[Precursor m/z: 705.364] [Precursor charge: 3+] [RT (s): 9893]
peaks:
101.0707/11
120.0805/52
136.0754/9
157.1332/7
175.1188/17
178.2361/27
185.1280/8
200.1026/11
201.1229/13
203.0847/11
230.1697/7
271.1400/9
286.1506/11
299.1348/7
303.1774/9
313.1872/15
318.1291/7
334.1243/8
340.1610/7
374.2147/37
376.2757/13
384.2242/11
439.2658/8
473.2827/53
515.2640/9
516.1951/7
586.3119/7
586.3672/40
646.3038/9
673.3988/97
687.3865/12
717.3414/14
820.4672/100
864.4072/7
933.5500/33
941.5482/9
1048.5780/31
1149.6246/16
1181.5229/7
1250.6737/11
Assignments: y1 at 175.1188, y2 at 303.1774, y3 at 374.2147, y4 at 473.2827, y5 at 586.3672, y6 at 673.3988, y7 at 820.4672, y8 at 933.5500, y9 at 1048.5780, y10 at 1149.6246, y11 at 1250.6737, b2 at 185.1280, b3 at 313.1872, b4 at 384.2242, b5 at 515.2640, b6 at 646.3038, b7 at 717.3414, b8 at 864.4072, b11 at 1181.5229, y2-NH3 at 286.1506, a2 at 157.1332, internal-AQ at 200.1026, internal-SL at 201.1229, internal-AM at 203.0847, internal-AQA at 271.1400, internal-TTD at 318.1291, internal-AMM at 334.1243, Imm-Q at 101.0707, Imm-F at 120.0805
ID: LAQAMMAFTTDLFSLVAQR
Estimated probability: 0.99
Formula: C94H152N24O27S2; Theoretical neutral mass: 2113.0700 Da; Backbone bonds with an ion: 17 of 18; Protein match: Serpin domain-containing protein (SERPINF2, A0ABI8AJH7); Position in protein: 90-108; Precursor neutral mass: 2113.070 Da

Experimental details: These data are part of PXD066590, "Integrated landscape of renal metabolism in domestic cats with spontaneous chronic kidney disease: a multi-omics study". Species of origin: Felis catus. Conditions of this sample: material: kidney medulla. Proteins were digested with trypsin. Instrument | Orbitrap Fusion Lumos.